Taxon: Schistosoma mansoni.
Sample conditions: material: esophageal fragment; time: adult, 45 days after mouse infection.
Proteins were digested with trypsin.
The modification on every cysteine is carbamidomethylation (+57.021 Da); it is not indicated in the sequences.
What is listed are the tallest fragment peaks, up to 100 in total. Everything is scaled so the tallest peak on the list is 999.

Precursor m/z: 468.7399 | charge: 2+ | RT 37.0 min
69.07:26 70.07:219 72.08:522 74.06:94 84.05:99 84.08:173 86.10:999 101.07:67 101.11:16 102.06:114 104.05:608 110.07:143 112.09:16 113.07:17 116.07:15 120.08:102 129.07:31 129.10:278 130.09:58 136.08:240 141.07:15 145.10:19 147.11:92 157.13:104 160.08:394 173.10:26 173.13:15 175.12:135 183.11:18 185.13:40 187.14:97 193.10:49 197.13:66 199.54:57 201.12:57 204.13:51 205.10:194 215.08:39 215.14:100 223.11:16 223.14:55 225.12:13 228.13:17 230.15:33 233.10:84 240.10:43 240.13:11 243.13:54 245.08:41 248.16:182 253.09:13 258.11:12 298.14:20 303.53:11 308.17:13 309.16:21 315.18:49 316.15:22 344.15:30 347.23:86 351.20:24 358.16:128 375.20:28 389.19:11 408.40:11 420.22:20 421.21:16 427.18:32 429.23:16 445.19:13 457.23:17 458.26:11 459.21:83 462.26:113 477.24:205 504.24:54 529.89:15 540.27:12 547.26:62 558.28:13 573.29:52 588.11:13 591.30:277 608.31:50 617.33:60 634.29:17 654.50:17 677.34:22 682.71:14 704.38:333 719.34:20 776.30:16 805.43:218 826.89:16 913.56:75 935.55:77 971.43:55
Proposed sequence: MTIEDVTK
Probability correct: 99%
Modifications: none; Precursor mass error: +2.0 ppm; Matched intensity: 64%; Cleavages seen: 7 of 7; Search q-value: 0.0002; Protein: Proteasome subunit alpha type (A0A3Q0KE53); Species: Schistosoma mansoni; Observed mass: 935.465 Da; Residues the ladder does not order: none
Ions assigned:
  147.11 y1
  248.16 y2
  347.23 y3
  462.26 y4
  591.30 y5
  704.38 y6
  805.43 y7
  233.10 b2
  129.10 y1-18
  130.09 y1-17
  230.15 y2-18
  573.29 y5-18
  215.08 b2-18
  205.10 a2
  173.13 int. VT-28
  183.11 int. VT-18
  187.14 int. TI-28
  197.13 int. TI-18
  201.12 int. VT
  215.14 int. TI
  225.12 int. IE-18
  243.13 int. IE
  245.08 int. ED
  298.14 int. DVT-18
  316.15 int. DVT
  344.15 int. EDV
  358.16 int. IED
  445.19 int. EDVT
  457.23 int. IEDV
  459.21 int. TIED
  72.08 V immonium
  74.06 T immonium
  84.05 E-18 immonium
  84.08 K-17 immonium
  86.10 L/I immonium
  101.11 K immonium
  102.06 E immonium
  104.05 M immonium